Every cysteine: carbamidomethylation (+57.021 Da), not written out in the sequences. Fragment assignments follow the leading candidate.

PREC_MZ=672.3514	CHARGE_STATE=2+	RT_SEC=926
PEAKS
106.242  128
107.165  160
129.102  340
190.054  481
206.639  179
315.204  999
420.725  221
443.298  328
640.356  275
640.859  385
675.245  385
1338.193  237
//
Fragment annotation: y3 +PAK (315.204), y4 +K (443.298), b1 +[Acetyl]-M[Oxidation] (190.054), b5 (675.245), y1-H2O (129.102), p-CH4SO++ (640.356), p-CH4SO++ isotope (640.859)
Suggested sequence: [Acetyl]-M[Oxidation]QNNEIIKPAK - 90%
Calculated monoisotopic mass: 1342.6915 Da
Precursor error: -2.4 ppm
Intensity explained: 78%
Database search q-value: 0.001
Protein's organism: Homo sapiens
Neutral mass: 1342.688 Da

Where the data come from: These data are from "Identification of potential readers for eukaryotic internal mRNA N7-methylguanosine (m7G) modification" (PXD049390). Sample source (organism): Homo sapiens. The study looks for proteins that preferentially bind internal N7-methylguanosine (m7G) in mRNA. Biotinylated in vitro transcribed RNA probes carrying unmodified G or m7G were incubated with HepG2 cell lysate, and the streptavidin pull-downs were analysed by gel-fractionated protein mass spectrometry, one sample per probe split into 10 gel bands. The sample: strain: HepG2; material: cell lysate; extract: biotinylated RNA probe streptavidin pull-down; fraction: gel band 06. Digest: trypsin. Mass spectrometer used: Orbitrap Fusion Lumos.